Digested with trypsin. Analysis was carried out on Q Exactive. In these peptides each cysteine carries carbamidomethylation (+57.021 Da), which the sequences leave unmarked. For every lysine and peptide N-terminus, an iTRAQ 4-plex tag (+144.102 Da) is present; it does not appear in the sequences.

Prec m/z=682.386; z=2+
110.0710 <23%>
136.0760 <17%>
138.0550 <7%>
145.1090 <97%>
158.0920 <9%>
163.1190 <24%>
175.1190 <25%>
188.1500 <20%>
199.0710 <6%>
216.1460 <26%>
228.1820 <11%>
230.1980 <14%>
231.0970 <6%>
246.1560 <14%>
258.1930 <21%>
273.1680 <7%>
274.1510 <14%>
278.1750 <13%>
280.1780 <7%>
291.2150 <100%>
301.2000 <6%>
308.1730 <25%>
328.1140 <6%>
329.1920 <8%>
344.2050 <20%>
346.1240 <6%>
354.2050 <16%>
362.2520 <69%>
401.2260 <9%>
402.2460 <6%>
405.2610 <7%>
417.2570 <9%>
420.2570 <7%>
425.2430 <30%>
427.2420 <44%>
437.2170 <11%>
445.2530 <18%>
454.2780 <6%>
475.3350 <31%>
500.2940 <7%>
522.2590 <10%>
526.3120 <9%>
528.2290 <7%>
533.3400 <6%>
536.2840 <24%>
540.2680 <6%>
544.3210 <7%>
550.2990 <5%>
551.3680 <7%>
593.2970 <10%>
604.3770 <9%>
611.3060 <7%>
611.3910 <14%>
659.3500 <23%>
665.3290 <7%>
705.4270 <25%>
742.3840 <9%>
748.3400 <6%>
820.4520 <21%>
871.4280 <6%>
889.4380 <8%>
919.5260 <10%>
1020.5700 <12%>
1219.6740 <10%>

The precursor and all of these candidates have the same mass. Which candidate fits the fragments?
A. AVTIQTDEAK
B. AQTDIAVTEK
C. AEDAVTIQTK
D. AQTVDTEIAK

D, namely AQTVDTEIAK.

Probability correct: 0.99
Peak annotations:
whole tag 145.1090
a_1+ 188.1500
b_1+ 216.1460
TE internal 231.0970
y_1+ 291.2150
DTE-H2O internal 328.1140
b_2+ 344.2050
DTE internal 346.1240
y_2+ 362.2520
a_3+ 417.2570
b_3-H2O+ 427.2420
b_3+ 445.2530
y_3+ 475.3350
b_4-H2O+ 526.3120
b_4+ 544.3210
y_4+ 604.3770
b_5+ 659.3500
y_5+ 705.4270
b_6-H2O+ 742.3840
y_6+ 820.4520
b_7-H2O+ 871.4280
b_7+ 889.4380
y_7+ 919.5260
y_8+ 1020.5700